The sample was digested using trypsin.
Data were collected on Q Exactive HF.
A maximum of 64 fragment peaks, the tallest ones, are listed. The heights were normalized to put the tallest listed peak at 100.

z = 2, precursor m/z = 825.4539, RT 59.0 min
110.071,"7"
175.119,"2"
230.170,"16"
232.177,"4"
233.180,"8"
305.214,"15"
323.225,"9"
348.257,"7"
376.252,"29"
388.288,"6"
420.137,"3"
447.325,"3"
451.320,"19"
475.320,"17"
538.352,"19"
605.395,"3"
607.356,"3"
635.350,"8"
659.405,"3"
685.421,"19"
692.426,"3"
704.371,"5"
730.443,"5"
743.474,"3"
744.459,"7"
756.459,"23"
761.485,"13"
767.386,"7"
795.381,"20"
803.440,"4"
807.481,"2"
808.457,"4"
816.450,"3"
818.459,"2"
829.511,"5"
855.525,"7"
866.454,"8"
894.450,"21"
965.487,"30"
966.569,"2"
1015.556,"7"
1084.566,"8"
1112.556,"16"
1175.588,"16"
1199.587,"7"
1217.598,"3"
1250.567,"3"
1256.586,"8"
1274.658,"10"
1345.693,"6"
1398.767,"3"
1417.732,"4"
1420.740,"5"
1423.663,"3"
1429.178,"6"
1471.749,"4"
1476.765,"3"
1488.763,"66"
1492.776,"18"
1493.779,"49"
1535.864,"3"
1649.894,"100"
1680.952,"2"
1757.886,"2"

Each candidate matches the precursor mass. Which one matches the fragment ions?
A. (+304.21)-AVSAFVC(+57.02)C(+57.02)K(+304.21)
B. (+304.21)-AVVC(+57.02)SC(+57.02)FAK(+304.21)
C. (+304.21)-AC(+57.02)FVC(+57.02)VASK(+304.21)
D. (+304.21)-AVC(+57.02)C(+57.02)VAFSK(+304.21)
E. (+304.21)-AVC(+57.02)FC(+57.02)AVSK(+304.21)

(+304.21)-AVC(+57.02)C(+57.02)VAFSK(+304.21), listed as D.

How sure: 99%
Assignments:
- 305.21: cleaved tag
- 348.26: a1
- 376.25: b1
- 420.14: int(VC(+57.02)C(+57.02))
- 447.33: a2
- 451.32: y1
- 475.32: b2
- 538.35: y2
- 607.36: a3
- 635.35: b3
- 685.42: y3
- 756.46: y4
- 767.39: a4
- 795.38: b4
- 816.45: precursor-18^2+
- 855.53: y5
- 866.45: a5
- 894.45: b5
- 965.49: b6
- 1015.56: y6
- 1084.57: a7
- 1112.56: b7
- 1175.59: y7
- 1199.59: b8
- 1274.66: y8
- 1649.89: precursor